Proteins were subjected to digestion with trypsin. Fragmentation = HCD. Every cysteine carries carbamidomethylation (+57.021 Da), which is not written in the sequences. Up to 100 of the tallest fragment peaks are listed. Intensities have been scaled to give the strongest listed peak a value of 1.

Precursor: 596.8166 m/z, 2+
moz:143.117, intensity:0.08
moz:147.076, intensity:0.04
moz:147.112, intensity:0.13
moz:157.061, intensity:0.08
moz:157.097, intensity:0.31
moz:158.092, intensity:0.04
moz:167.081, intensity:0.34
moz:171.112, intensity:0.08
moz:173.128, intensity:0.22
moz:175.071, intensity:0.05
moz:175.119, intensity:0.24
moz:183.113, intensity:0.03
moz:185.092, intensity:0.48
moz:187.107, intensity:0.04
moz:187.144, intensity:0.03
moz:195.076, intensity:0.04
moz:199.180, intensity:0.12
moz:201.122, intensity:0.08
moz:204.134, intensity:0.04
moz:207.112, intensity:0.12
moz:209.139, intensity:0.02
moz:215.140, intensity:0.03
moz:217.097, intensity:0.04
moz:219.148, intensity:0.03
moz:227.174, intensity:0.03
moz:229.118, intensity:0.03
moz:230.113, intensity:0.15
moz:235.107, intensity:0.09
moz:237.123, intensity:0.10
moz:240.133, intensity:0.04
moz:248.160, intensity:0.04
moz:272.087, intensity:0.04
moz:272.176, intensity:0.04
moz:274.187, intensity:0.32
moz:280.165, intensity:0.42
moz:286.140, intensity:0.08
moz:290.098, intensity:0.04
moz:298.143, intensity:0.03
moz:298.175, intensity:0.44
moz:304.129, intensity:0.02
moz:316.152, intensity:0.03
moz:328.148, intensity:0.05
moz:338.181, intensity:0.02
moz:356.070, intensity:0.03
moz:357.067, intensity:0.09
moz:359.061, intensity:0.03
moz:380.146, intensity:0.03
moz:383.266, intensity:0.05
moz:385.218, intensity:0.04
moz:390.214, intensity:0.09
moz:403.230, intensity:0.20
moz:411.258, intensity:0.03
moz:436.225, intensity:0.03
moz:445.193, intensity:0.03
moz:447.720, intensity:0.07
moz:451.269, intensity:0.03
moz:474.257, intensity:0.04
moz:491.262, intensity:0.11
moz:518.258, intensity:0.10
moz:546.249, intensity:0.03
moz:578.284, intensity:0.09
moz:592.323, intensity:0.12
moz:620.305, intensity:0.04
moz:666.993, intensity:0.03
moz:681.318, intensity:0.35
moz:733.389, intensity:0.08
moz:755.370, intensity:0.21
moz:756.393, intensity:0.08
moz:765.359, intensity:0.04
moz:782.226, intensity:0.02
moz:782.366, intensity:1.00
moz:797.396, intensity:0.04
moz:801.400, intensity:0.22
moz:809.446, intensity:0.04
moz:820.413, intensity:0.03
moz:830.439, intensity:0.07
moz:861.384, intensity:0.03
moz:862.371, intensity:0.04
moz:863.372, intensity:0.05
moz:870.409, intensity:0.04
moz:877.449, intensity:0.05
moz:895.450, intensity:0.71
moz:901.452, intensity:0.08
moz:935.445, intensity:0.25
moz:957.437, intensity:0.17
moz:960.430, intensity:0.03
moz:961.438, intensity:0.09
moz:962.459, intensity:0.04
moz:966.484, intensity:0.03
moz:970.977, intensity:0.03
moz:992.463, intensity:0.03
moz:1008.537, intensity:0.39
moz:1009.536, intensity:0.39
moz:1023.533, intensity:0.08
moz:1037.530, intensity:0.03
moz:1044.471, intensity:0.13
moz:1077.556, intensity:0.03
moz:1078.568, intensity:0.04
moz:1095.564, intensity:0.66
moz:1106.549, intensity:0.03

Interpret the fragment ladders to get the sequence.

Converting the precursor at m/z 596.8166 (2+) to neutral mass gives 1191.619 Da.

y ladder as read from the C-terminus, with water plus a proton (19.018) as the base:
y1 175.119: +156.101 = R
y2 274.187: +99.068 = V
y3 403.230: +129.043 = E
y4 518.258: +115.028 = D
y5 681.318: +163.060 = Y
y6 782.366: +101.048 = T
y7 895.450: +113.084 = L/I
y8 1008.537: +113.087 = L/I
y9 1095.564: +87.027 = S
Subtract the last y ion from the whole peptide (MH+): 97.06 = P

The b ions, taken from the N-terminus, build up from a proton (1.007):
b2 185.092: +184.085 = a gap that may be P + S (this step gives no order)
b3 298.175: +113.083 = L/I
b4 411.258: +113.083 = L/I

The assignment is PSLLTYDEVR, and calculation gives its mass as 1191.614 Da. Caveat: nothing in these steps tells L from I.

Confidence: 99%
Marked peaks:
y1 175.119
y2 274.187
y3 403.230
y4 518.258
y5 681.318
y6 782.366
y7 895.450
y8 1008.537
y9 1095.564
b2 185.092
b3 298.175
b4 411.258
y1-NH3 158.092
y3-H2O 385.218
y7-H2O 877.449
y9-H2O 1077.556
b2-H2O 167.081
b3-H2O 280.165
a2 157.097
a4 383.266
int. SL-CO 173.128
int. SL-H2O 183.113
int. LT-CO 187.144
int. LL-CO 199.180
int. SL 201.122
int. LT 215.140
int. LL 227.174
int. EV 229.118
int. TYD 380.146
y8 iso1 1009.536
y9-H2O iso1 1078.568